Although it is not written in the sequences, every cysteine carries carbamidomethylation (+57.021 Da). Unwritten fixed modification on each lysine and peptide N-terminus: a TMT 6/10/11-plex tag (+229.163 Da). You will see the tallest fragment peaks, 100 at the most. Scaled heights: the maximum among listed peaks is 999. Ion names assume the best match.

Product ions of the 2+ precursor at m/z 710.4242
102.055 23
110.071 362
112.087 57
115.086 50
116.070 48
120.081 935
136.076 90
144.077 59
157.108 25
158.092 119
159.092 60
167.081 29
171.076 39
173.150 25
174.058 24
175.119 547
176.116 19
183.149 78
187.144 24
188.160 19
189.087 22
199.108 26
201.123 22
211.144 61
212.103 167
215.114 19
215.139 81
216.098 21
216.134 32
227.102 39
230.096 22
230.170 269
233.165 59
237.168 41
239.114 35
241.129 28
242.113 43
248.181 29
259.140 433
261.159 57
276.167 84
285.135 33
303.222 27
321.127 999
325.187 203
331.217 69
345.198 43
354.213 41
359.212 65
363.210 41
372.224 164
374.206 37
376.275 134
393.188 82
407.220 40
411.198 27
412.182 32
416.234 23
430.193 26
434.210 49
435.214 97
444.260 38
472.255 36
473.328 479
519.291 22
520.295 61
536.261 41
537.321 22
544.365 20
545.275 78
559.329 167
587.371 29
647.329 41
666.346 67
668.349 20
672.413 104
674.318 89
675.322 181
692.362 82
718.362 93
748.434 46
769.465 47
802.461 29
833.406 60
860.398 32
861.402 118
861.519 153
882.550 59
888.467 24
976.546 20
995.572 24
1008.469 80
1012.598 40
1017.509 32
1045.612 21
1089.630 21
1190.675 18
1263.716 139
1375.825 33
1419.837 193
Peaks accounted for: 175.119 (y1+ +R), 276.167 (y2+ +T), 748.434 (y6+), 861.519 (y7+ +L), 976.546 (y8+ +D), 1089.630 (y9+ +L), 331.217 (b1+ +T), 559.329 (b3+ +LD), 672.413 (b4+ +L), 769.465 (b5+ +P), 882.550 (b6+ +I), 1045.612 (b7+ +Y), 157.108 (y1-H2O+), 158.092 (y1-NH3+), 259.140 (y2-NH3+), 303.222 (a1+), 1419.837 (parent+), 374.206 (PIY internal), 112.087 (imm. R-NH3), 136.076 (imm. Y), 230.170 (whole tag)
Proposed peptide: TLDLPIYVTR
Estimated confidence: firm, 99%
Alternative assignments: none
Elemental formula: C63[13C]4H111N14[15N]O18; Calculated monoisotopic mass: 1418.8336 Da; Intensity explained: 28%; Bonds covered: 9 of 9; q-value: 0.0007; Protein: Coatomer subunit alpha (COPA, P53621); Protein's organism: Homo sapiens; Precursor neutral mass: 1418.834 Da; Stretches of unproven order: none

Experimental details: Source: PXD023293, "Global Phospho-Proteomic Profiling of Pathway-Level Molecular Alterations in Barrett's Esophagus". Sample from Homo sapiens. Conditions of this sample: material: esophageal biopsy; multiplexed: Barrett's esophagus, paired adjacent normal and non-Barrett's control biopsies. enzyme=trypsin. Measured on Q Exactive HF-X. Fragments with a clear isotope pattern were recalculated as singly charged ions.